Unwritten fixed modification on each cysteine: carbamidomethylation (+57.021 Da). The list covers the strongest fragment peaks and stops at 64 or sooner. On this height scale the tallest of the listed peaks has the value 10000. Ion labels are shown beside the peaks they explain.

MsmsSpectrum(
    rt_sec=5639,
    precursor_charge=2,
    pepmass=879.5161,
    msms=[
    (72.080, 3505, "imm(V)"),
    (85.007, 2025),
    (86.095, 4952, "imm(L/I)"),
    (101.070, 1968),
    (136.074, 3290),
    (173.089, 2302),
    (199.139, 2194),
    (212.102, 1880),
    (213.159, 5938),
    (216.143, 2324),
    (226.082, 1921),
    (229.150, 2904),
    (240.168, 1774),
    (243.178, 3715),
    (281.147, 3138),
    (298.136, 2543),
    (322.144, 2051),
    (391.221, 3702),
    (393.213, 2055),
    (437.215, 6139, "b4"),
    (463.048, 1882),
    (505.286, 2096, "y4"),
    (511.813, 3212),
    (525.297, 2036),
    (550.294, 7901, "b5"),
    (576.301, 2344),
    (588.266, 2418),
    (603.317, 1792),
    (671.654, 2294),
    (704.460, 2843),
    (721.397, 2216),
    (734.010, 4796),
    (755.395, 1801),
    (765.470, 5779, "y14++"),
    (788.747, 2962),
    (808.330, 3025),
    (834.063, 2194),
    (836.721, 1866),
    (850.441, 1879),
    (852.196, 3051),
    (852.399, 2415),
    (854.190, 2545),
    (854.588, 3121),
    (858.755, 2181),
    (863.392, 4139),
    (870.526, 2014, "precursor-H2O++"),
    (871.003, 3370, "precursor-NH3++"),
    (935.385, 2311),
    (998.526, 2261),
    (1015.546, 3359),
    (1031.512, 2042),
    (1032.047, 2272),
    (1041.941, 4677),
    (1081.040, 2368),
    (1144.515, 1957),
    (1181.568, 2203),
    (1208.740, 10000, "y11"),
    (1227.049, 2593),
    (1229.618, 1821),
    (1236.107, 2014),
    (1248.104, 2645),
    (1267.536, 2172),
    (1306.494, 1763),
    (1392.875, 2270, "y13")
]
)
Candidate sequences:
1. IDHALPLPAVLINPFK (confidence 85%)
Molecular formula: C85H136N20O20
Calculated mass: 1757.0240 Da
Matched intensity: 26%
Bond coverage: 5 of 15
Neutral mass: 1757.018 Da
Residues whose order the peaks leave open: I1-D2, P6-I12, N13-K16

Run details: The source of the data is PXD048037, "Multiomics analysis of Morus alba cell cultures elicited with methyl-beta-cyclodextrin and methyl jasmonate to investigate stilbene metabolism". Sample origin: Morus alba. Experimental condition: material: suspension culture cells; extract: total protein, phenol extraction, tryptic digest. Protease: trypsin. Spectra were recorded on 6550 iFunnel Q-TOF LC/MS using CID fragmentation.